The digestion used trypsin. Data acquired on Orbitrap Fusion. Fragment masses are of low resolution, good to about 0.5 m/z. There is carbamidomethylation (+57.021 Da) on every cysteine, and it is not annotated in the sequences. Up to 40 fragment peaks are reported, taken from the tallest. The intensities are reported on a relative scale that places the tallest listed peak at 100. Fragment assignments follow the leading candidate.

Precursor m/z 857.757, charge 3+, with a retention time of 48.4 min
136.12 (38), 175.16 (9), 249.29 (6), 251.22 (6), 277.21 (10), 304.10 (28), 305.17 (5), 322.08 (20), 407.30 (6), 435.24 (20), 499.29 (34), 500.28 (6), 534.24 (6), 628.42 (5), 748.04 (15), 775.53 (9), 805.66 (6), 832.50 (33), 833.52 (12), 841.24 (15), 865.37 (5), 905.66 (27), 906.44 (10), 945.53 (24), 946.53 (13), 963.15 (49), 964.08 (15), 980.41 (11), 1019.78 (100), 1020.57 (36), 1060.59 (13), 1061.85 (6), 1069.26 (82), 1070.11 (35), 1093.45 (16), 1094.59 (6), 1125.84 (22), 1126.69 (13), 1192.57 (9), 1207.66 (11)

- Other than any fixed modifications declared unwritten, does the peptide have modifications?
  No.

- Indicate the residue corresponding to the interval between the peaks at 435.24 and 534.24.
  Observed difference: 99.00. Matching residue: valine (V). Residue mass: 99.07.

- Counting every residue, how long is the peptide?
  22 amino acid residues.

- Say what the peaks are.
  {"1019.78": "y17++", "1069.26": "y18++", "963.15": "y16++", "136.12": "imm(Y)", "499.29": "y4+", "832.50": "y7+", "304.10": "b3-H2O+", "905.66": "y15++", "945.53": "y8+", "1125.84": "y19++", "322.08": "b3+", "435.24": "b4+", "748.04": "y12++", "841.24": "y14++", "946.53": "y8+ isotope", "1060.59": "y9+", "833.52": "y7+ isotope", "1207.66": "y10+", "175.16": "y1+", "775.53": "y6+", "500.28": "y4+ isotope", "534.24": "b5+", "407.30": "a4+", "628.42": "y5+"}

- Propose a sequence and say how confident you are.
  #1 ASYLVLDEADRMFDLGFEPQVR | 99%

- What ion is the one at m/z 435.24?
  For m/z 435.24, the assignment is b4+: the first 4 residues (ASYL), charge 1+.

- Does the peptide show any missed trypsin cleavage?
  1, after R11.

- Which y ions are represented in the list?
  y1, y4, y5, y6, y7, y8, y9, y10, y12, y14, y15, y16, y17, y18 and y19.

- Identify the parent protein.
  DEAD-box ATP-dependent RNA helicase 24 (RH24, O22907), residues 376 to 397; number of other genes with the same peptide: 2.